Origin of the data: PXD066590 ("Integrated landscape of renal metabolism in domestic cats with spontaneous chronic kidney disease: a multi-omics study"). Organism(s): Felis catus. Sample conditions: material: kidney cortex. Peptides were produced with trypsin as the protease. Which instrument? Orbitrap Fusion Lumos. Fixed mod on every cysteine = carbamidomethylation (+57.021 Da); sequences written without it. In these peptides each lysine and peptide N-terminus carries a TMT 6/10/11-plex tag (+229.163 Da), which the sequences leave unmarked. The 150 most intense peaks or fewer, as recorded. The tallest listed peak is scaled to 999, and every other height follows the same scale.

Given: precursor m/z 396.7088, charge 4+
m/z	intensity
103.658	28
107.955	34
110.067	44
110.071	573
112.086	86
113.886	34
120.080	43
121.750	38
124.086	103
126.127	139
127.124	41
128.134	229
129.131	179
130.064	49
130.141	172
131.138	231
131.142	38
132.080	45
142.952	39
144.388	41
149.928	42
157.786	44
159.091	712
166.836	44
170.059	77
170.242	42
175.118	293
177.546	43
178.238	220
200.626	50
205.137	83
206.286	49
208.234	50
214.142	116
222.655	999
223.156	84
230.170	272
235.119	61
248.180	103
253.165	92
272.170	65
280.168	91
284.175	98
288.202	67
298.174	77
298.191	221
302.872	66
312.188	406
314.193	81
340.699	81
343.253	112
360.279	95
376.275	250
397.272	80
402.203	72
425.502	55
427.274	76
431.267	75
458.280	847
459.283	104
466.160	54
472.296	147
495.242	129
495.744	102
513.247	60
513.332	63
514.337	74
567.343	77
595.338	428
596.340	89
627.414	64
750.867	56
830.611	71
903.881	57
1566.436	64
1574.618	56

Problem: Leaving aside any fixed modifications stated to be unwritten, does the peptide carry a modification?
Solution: Nope.

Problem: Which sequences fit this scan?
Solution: {"LDHWEDDLRR": "secure"}

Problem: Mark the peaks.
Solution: 175.118 [y1+] | 222.655 [y3++] | 280.168 [y4++] | 402.203 [y6++] | 495.242 [y7++] | 343.253 [b1+] | 458.280 [b2+] | 595.338 [b3+] | 298.174 [b3++] | 513.247 [b6++] | 314.193 [y2-NH3+] | 427.274 [y3-NH3+] | 214.142 [y3-NH3++] | 567.343 [a3+] | 110.071 [Imm-H] | 112.086 [Imm-R-NH3] | 159.091 [Imm-W] | 230.170 [intact tag] | 126.127 [reporter ion] | 127.124 [reporter ion] | 128.134 [reporter ion] | 129.131 [reporter ion] | 130.141 [reporter ion] | 131.138 [reporter ion] | 131.142 [reporter ion] | 223.156 [y3++ M+1] | 459.283 [b2+ M+1] | 495.744 [y7++ M+1] | 596.340 [b3+ M+1]

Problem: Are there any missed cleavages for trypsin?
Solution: Missed cleavage count: 1; located after R9.